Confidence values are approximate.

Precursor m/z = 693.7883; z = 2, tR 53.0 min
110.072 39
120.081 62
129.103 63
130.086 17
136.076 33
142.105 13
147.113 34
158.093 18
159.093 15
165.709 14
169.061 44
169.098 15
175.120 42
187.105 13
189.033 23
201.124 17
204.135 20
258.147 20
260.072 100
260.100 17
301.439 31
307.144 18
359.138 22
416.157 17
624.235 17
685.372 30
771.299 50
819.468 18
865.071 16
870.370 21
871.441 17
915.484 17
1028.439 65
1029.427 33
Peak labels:
- imm F, 120.081
- y1-H2O, 129.103
- y1-NH3, 130.086
- y1, 147.113
- b1, 189.033
- int(TV), 201.124
- int(VGT), 258.147
- b2, 260.072
- y2, 307.144
- b3, 359.138
- b4, 416.157
- y5, 624.235
- y6, 771.299
- y7, 870.370
- y9, 1028.439
Proposed peptide: [Formyl]-C[Carbamidomethyl]AVGTVFDDSC[Carbamidomethyl]K, probable
PTMs: formylation on the N-terminus, carbamidomethylation on C1 and carbamidomethylation on C11
Elemental formula: C56H87N15O22S2
Error: +2.1 ppm
Explained intensity: 55%
Bonds covered: 9 of 11
Protein match: Chitinase, acidic.3 isoform X1 (chia.3, A0AC58GPZ0)
Protein positions: 453-464
Organism: Danio rerio
Neutral mass: 1385.562 Da

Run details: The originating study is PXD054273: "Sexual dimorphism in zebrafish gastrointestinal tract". The sample is from Danio rerio. The protein sample was treated with trypsin for digestion. Spectra from Q Exactive HF, fragmentation method HCD.